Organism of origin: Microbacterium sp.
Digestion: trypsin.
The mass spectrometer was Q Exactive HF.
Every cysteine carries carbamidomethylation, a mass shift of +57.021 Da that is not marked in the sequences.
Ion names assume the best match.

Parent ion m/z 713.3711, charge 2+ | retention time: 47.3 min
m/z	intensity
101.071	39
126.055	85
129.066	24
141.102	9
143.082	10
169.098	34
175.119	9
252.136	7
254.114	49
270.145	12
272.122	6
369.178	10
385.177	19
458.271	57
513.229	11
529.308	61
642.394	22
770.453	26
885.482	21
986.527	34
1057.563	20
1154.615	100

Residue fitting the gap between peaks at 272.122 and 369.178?
With a residue mass of 97.053, proline (P) matches the gap of 97.056.

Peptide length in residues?
Number of residues: 13.

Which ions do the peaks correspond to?
y1 175.119, y4 458.271, y5 529.308, y6 642.394, y7 770.453, y8 885.482, y9 986.527, y10 1057.563, y11 1154.615, b2 272.122, b3 369.178, b2-H2O 254.114, int(PA-CO) 141.102, int(PA) 169.098, int(PAT-H2O) 252.136, int(PAT) 270.145, int(PATDQ) 513.229, imm(Q) 101.071

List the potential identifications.
[+42.0106]-TQPATDQIAPVSR
Reliability: 99%

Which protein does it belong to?
RDD domain-containing protein (MLI01_16180, A0A4Y4BA51, Microbacterium maritypicum), residues 2 to 14.

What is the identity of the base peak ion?
What appears at m/z 1154.615 is y11, namely the last 11 residues (PATDQIAPVSR), charge 1+.

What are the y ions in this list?
y1, y4, y5, y6, y7, y8, y9, y10 and y11.

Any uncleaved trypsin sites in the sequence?
There are none.